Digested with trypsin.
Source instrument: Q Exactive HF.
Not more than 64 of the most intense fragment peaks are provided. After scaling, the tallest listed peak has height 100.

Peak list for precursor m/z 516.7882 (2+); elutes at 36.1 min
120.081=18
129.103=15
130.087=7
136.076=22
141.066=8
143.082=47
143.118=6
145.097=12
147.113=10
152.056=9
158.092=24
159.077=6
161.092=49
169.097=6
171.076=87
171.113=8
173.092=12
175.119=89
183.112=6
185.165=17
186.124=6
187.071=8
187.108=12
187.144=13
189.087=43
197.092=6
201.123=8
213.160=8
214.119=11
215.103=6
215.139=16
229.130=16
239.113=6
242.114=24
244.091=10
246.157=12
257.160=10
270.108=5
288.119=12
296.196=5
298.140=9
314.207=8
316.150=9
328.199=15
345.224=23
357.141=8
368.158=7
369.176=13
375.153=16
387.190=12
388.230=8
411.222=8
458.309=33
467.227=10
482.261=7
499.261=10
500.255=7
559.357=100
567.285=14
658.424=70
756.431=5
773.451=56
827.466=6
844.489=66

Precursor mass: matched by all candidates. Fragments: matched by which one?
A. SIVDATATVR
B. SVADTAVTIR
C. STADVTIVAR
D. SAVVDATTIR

Pick C, STADVTIVAR.

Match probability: 99%
Fragment assignments:
y1	175.119
y2	246.157
y3	345.224
y4	458.309
y5	559.357
y6	658.424
y7	773.451
y8	844.489
b2	189.087
b4	375.153
y1-NH3	158.092
y2-NH3	229.130
y3-NH3	328.199
y7-NH3	756.431
y8-NH3	827.466
b2-H2O	171.076
b3-H2O	242.114
b4-H2O	357.141
a2	161.092
internal VA-CO	143.118
internal TA-CO	145.097
internal AD-CO	159.077
internal VA	171.113
internal TA	173.092
internal VT-H2O	183.112
internal IV-CO	185.165
internal AD	187.071
internal DV-CO	187.108
internal TI-CO	187.144
internal VT	201.123
internal IV	213.160
internal DV	215.103
internal TI	215.139
internal TAD-H2O	270.108
internal TAD	288.119
internal VTI-H2O	296.196
internal DVT-H2O	298.140
internal VTI	314.207
internal DVT	316.150
internal TADV	387.190